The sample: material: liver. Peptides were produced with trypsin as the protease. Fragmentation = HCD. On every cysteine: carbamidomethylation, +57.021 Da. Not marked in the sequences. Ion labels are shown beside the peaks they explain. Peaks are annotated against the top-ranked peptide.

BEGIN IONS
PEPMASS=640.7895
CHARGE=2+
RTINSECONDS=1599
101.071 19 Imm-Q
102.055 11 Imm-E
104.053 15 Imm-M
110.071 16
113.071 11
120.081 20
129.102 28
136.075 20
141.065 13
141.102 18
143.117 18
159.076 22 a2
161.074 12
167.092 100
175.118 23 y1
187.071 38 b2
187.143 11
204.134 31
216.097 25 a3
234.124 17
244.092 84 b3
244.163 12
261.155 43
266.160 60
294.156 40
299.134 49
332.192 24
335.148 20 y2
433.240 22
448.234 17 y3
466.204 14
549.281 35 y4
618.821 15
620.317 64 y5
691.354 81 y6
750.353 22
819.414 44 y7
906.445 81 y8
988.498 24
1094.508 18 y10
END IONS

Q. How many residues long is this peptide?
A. Residues: 12.

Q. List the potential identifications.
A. GEGMSQAATICR
How sure: almost certain

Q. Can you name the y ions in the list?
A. y1, y2, y3, y4, y5, y6, y7, y8 and y10.

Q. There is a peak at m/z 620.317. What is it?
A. m/z 620.317 is labelled y5, which refers to the last 5 residues (ATICR), charge 1+.